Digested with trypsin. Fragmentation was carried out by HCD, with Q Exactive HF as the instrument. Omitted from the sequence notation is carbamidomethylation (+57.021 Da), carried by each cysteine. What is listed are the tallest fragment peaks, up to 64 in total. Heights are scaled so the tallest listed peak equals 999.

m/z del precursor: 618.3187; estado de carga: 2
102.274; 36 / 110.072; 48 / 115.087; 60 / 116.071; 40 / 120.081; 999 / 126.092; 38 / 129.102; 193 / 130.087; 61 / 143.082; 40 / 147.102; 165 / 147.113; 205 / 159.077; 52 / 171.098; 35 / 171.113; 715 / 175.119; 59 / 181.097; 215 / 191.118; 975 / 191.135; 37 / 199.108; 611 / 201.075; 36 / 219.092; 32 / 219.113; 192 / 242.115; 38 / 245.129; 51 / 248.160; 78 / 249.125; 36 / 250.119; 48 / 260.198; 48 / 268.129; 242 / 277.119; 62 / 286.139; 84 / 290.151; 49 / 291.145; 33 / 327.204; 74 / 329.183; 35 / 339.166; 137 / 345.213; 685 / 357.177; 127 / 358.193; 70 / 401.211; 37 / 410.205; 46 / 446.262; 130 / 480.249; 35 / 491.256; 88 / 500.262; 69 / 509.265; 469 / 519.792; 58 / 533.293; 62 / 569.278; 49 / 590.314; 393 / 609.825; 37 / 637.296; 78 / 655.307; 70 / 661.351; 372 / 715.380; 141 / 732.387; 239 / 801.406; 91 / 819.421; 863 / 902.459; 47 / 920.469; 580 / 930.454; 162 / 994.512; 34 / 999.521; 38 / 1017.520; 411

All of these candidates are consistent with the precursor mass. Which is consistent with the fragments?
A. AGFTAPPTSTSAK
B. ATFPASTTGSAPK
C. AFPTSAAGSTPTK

Answer: C (AFPTSAAGSTPTK).

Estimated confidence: confident
Interpreted peaks: int. AA-CO = 115.087 | immonium F = 120.081 | y1-H2O = 129.102 | y1-NH3 = 130.087 | int. AA = 143.082 | y1 = 147.113 | int. SA = 159.077 | int. PT-CO = 171.113 | int. PT-H2O = 181.097 | a2 = 191.118 | int. PT = 199.108 | b2 = 219.113 | int. FP = 245.129 | y2 = 248.160 | int. PTS-H2O = 268.129 | int. PTS = 286.139 | y3-H2O = 327.204 | y3 = 345.213 | int. PTSA = 357.177 | y9-H2O(2+) = 401.211 | y4 = 446.262 | y11-H2O(2+) = 500.262 | y11(2+) = 509.265 | y5 = 533.293 | y6 = 590.314 | y7 = 661.351 | y8 = 732.387 | y9-H2O = 801.406 | y9 = 819.421 | y10-H2O = 902.459 | y10 = 920.469 | y11 = 1017.520